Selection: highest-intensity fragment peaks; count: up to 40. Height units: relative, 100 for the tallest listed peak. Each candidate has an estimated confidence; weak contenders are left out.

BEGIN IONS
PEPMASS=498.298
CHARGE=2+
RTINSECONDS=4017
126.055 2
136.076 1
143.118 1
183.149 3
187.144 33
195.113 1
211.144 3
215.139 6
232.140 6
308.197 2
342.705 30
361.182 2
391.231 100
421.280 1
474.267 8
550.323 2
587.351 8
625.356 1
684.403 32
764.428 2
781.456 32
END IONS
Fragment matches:
| m/z | ion |
|---|---|
| 232.14 | y(2) +GR |
| 361.18 | y(3) +E |
| 474.27 | y(4) +L |
| 587.35 | y(5) +L |
| 684.40 | y(6) +P |
| 342.71 | y(6)++ |
| 781.46 | y(7) +P |
| 391.23 | y(7)++ |
| 215.14 | b(2) +TI |
| 764.43 | y(7)-NH3 |
| 187.14 | a(2) |
| 183.15 | int. IP-CO |
| 195.11 | int. PP |
| 211.14 | int. IP |
| 308.20 | int. IPP |
| 421.28 | int. IPPL |
| 550.32 | int. PPLLE |
Leading candidate: TIPPLLEGR
Match confidence: 0.99
Other contenders: none
Formula: C45H78N12O13 | Theoretical neutral mass: 994.5811 Da | Share of listed intensity explained: 98% | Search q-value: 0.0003 | Protein: ATP-dependent RNA helicase (A0A0F7SG13) | Location: 139-147 | Organism: Phaffia rhodozyma | Observed mass: 994.581 Da | Order not shown by the fragments: T1-I2, G8-R9

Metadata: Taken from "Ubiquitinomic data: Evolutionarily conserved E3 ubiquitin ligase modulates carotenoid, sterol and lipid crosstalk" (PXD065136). The sample derives from Phaffia rhodozyma. Digest: trypsin. The peptide ions were fragmented by HCD; the mass spectrometer was Q Exactive HF-X.